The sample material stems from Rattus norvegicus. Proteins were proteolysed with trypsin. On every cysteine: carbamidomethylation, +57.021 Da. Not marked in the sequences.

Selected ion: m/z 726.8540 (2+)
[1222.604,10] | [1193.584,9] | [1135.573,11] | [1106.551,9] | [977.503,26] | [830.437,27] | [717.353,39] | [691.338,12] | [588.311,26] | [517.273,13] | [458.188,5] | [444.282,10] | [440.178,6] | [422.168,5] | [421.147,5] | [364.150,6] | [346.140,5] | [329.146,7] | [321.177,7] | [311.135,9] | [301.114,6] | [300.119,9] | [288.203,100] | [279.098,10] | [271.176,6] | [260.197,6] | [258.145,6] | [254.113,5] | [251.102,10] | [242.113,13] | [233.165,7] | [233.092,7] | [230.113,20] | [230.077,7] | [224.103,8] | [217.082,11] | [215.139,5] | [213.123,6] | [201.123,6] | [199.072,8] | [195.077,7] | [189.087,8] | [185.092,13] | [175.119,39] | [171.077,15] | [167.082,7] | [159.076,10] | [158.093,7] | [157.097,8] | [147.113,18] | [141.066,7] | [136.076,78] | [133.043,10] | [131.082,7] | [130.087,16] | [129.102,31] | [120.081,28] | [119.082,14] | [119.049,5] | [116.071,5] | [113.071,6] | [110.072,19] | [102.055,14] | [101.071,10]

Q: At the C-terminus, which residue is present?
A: Arginine, R.

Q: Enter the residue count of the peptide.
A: Residue count: 14.

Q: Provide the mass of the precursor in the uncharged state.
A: The value is 1451.693 Da, the product of (m/z − 1.00728) and 2.

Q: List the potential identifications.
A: GTTSEFIEAGGDIR (confidence 99%)

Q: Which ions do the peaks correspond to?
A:
mz,ion
175.119,y1
288.203,y2
517.273,y5
588.311,y6
717.353,y7
830.437,y8
977.503,y9
1106.551,y10
1193.584,y11
159.076,b2
158.093,y1-NH3
271.176,y2-NH3
141.066,b2-H2O
242.113,b3-H2O
329.146,b4-H2O
458.188,b5-H2O
131.082,a2
171.077,internal TS-H2O
189.087,internal TS
199.072,internal SE-H2O
217.082,internal SE
230.077,internal GGD
301.114,internal AGGD
346.140,internal SEF-H2O
364.150,internal SEF
102.055,immonium E
120.081,immonium F

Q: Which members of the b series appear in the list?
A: b2.